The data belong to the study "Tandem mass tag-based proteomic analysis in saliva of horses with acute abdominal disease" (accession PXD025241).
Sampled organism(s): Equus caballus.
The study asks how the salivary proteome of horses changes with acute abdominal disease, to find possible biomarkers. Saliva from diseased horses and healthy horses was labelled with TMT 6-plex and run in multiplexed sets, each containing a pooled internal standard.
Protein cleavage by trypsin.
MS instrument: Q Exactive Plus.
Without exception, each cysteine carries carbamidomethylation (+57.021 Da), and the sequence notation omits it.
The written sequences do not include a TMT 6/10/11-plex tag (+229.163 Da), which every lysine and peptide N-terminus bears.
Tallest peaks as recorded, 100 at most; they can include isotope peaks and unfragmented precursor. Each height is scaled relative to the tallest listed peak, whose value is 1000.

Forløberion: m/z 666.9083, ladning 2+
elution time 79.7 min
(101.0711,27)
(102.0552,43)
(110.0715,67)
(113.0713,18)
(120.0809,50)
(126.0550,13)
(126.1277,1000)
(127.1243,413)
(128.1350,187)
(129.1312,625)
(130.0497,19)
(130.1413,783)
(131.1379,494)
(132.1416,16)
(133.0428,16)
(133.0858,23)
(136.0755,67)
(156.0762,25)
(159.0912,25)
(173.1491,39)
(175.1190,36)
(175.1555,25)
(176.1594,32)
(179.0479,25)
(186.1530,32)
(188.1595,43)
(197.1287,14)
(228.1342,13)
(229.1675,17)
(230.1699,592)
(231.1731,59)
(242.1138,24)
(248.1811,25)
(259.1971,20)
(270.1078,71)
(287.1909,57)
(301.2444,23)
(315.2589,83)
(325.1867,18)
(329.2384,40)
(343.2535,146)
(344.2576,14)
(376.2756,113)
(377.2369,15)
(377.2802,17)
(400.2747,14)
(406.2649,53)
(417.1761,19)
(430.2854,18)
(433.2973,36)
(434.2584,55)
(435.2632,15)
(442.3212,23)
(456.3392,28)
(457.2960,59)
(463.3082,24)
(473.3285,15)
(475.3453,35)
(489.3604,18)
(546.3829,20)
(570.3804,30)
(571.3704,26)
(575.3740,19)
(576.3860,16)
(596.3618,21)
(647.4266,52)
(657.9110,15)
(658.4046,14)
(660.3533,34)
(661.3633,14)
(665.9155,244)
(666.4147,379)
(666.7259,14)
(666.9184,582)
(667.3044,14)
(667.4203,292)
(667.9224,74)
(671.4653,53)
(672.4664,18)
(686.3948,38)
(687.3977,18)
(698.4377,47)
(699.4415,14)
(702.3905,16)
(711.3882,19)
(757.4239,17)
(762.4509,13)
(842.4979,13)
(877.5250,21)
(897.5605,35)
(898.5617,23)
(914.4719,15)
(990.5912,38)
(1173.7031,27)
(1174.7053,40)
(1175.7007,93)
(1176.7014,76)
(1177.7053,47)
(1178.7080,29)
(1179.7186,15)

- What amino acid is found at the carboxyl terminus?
  Lysine (K).

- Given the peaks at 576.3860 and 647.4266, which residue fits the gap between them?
  Here the gap is 71.0406, a match for alanine (A) with its residue mass of 71.0371.

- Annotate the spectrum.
  102.06 → immonium E
126.13 → reporter
127.12 → reporter
128.14 → reporter
129.13 → reporter
130.14 → reporter
131.14 → reporter
132.14 → reporter iso1
230.17 → whole tag
231.17 → whole tag iso1
315.26 → a1
343.25 → b1
344.26 → b1 iso1
376.28 → y1
377.28 → y1 iso1
442.32 → b2
463.31 → y2
571.37 → b3
576.39 → y3
647.43 → y4
657.91 → precursor-H2O++
658.40 → precursor-NH3++
686.39 → b4
687.40 → b4 iso1
757.42 → b5
762.45 → y5

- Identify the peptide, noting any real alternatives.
  * LVEN[+0.9840]ALSK | 0.99

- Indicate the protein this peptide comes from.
  BPI fold containing family A member 2 (BPIFA2, F7DU87), residues 84 to 91 (other genes whose proteins hold it: 1).

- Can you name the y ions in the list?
  y1, y2, y3, y4 and y5.

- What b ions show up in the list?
  b1, b2, b3, b4 and b5.

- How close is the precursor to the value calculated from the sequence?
  Expected m/z 666.9106; deviation -3.4 ppm.